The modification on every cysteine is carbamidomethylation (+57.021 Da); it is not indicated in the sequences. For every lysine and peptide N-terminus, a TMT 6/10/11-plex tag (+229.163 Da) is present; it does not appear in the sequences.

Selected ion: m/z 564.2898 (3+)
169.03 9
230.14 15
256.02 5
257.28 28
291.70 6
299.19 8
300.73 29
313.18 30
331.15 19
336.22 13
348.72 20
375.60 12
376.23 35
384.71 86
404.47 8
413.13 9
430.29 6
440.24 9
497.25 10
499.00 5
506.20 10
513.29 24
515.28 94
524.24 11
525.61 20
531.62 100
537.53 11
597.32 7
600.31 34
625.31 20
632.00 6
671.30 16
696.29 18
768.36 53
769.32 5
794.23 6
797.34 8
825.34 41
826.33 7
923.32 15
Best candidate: TPS[Phospho]QAEPASHK
Match probability: 60%
Next best: T[Phospho]PSQAEPASHK (confidence 35%)
Localization is not certain.
Organism: Homo sapiens
Neutral mass: 1689.848 Da
Assigned peaks, assuming the first:
169.03 9 ?
230.14 15 ?
256.02 5 ?
257.28 28 y2²⁺
291.70 6 ?
299.19 8 ?
300.73 29 y3²⁺
313.18 30 ?
331.15 19 b1
336.22 13 y4²⁺
348.72 20 b5-H3PO4²⁺
375.60 12 ?
376.23 35 y1
384.71 86 y5²⁺
404.47 8 ?
413.13 9 b6-H3PO4²⁺
430.29 6 ?
440.24 9 y6-H2O²⁺
497.25 10 b3-H3PO4 or b8-H3PO4²⁺
499.00 5 ?
506.20 10 ?
513.29 24 y2
515.28 94 ?
524.24 11 ?
525.61 20 ?
531.62 100 p-H3PO4³⁺
537.53 11 ?
597.32 7 ?
600.31 34 y3
625.31 20 b4-H3PO4
632.00 6 ?
671.30 16 y4
696.29 18 b5-H3PO4
768.36 53 y5
769.32 5 y5 isotope
794.23 6 b5
797.34 8 ?
825.34 41 b6-H3PO4
826.33 7 b6-H3PO4 isotope
923.32 15 b6

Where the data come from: Sample source (organism): Homo sapiens. The study asks how the liver proteome and phosphoproteome change when chronic hepatitis C is treated with direct-acting antivirals. Paired liver biopsies from 8 patients, taken before and immediately after treatment, were TMT-labelled and analysed for global proteins and phosphopeptides. Sample conditions: material: liver biopsy; clinical group: chronic hepatitis C virus infection; treatment: before and after direct-acting antiviral therapy mixed in TMT plex. These spectra were measured on Orbitrap Fusion. Fragment masses are of low resolution, good to about 0.5 m/z.